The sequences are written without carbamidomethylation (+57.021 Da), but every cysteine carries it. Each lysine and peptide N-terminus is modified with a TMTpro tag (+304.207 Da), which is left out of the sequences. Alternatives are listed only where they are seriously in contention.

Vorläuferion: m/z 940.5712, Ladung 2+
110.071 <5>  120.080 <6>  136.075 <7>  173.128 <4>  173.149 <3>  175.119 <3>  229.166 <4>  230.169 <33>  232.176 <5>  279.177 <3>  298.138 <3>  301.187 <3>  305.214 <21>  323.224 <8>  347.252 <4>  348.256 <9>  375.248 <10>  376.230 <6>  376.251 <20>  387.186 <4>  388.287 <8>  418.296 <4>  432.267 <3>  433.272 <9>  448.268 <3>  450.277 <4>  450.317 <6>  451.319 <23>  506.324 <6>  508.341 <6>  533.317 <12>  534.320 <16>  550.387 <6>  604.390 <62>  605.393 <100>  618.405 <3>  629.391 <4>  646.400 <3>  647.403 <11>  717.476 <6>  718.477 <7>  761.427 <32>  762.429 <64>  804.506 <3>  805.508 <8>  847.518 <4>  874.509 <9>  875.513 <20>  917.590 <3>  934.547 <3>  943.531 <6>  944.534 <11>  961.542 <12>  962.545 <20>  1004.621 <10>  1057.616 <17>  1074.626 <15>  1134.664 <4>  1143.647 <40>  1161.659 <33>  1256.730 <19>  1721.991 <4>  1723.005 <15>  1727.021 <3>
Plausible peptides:
1. AGTLDLSLSLPGK | high, 99%
PTMs: only the fixed ones | Precursor mass error: +0.2 ppm | Backbone bonds with an ion: 12 of 12 | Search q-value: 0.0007 | Measured neutral mass: 1879.128 Da
Peak identities:
110.071 <5> [unknown]  120.080 <6> [unknown]  136.075 <7> [unknown]  173.128 <4> [unknown]  173.149 <3> [unknown]  175.119 <3> [unknown]  229.166 <4> [unknown]  230.169 <33> [unknown]  232.176 <5> [unknown]  279.177 <3> [unknown]  298.138 <3> [unknown]  301.187 <3> [unknown]  305.214 <21> [intact tag]  323.224 <8> [unknown]  347.252 <4> [unknown]  348.256 <9> [a1+]  375.248 <10> [unknown]  376.230 <6> [unknown]  376.251 <20> [b1+]  387.186 <4> [internal-GTLD]  388.287 <8> [unknown]  418.296 <4> [unknown]  432.267 <3> [unknown]  433.272 <9> [b2+]  448.268 <3> [unknown]  450.277 <4> [unknown]  450.317 <6> [unknown]  451.319 <23> [y1+]  506.324 <6> [a3+]  508.341 <6> [y2+]  533.317 <12> [unknown]  534.320 <16> [b3+]  550.387 <6> [unknown]  604.390 <62> [unknown]  605.393 <100> [y3+]  618.405 <3> [unknown]  629.391 <4> [b4-H2O+]  646.400 <3> [unknown]  647.403 <11> [b4+]  717.476 <6> [unknown]  718.477 <7> [y4+]  761.427 <32> [unknown]  762.429 <64> [b5+]  804.506 <3> [unknown]  805.508 <8> [y5+]  847.518 <4> [a6+]  874.509 <9> [unknown]  875.513 <20> [b6+]  917.590 <3> [unknown]  934.547 <3> [a7+]  943.531 <6> [unknown]  944.534 <11> [b7-H2O+]  961.542 <12> [unknown]  962.545 <20> [b7+]  1004.621 <10> [unknown]  1057.616 <17> [b8-H2O+]  1074.626 <15> [unknown]  1134.664 <4> [unknown]  1143.647 <40> [unknown]  1161.659 <33> [unknown]  1256.730 <19> [unknown]  1721.991 <4> [unknown]  1723.005 <15> [unknown]  1727.021 <3> [unknown]

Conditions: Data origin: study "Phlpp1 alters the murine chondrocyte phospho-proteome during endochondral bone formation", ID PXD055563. Source organism: Mus musculus. The sample: material: chondrocytes; extract: total protein (unenriched); fraction: 03. Cleaved with trypsin. The instrument used was Orbitrap Fusion Lumos.